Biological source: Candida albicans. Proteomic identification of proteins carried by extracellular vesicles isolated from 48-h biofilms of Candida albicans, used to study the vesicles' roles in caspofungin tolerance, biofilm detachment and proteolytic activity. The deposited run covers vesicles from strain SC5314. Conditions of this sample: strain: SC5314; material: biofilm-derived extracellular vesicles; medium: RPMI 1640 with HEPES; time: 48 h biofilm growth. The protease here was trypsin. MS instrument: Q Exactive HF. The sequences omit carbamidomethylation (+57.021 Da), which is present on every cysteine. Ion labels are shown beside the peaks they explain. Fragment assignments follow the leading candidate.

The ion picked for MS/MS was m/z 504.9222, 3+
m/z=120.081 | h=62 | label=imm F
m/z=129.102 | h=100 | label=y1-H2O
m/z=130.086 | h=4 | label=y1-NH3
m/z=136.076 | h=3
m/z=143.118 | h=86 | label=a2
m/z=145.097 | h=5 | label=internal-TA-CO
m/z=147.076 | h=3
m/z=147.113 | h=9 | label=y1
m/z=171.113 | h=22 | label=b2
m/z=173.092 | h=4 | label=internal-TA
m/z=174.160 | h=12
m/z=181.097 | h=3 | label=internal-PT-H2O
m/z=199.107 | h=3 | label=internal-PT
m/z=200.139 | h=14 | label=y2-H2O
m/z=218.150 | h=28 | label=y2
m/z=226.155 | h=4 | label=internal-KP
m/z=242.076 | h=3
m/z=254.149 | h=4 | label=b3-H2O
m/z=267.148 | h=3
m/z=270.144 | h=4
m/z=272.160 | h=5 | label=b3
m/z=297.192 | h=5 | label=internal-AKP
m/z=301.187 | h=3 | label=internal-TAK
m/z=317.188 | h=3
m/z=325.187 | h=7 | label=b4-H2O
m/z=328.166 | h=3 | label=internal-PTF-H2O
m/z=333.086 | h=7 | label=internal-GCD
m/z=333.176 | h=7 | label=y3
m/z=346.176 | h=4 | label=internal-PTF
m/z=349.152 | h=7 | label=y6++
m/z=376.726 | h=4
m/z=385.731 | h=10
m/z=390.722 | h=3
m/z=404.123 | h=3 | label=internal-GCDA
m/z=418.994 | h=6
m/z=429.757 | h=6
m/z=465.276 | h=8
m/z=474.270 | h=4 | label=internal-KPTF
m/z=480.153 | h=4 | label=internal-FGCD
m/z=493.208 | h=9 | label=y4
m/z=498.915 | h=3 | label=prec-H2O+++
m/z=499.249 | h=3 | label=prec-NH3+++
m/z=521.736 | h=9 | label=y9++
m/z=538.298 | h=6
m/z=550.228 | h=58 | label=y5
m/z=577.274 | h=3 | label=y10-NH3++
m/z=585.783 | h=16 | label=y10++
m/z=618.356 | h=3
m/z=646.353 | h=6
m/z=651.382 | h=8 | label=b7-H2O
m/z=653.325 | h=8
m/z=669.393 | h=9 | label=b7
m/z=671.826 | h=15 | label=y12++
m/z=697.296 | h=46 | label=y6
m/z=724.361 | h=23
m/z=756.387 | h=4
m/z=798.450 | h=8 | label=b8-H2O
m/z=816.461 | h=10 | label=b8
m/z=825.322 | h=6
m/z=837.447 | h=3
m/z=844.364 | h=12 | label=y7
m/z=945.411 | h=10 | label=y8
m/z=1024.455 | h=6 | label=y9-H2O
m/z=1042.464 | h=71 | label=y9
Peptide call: GLTAKPTFFGCDAK
Confidence: 99%
PTMs: only the fixed ones | Chemical formula: C68H105N17O20S | Explained intensity: 85% | Bond coverage: 12 of 13 | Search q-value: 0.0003 | Organism: Candida albicans